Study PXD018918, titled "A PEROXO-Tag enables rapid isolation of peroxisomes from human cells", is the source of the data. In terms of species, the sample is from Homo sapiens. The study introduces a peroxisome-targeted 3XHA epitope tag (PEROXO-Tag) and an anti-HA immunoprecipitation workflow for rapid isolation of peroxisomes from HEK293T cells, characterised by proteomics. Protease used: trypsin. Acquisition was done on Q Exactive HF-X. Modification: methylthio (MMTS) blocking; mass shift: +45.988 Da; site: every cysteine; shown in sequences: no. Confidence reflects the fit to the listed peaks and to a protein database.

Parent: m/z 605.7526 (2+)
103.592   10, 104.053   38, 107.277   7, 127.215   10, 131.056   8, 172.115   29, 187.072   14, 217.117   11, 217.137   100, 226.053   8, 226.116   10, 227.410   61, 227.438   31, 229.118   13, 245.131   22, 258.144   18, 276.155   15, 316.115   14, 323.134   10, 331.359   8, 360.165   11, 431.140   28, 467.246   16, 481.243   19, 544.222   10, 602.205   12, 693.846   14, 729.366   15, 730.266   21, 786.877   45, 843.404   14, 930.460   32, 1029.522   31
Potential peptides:
1) [-17.0265]-QAANLQDCYR, 0.60
Measured neutral mass: 1209.491 Da
Peak identities: y(4) at 602.205, y(5) at 730.266, b(5) at 481.243, a(3) at 226.116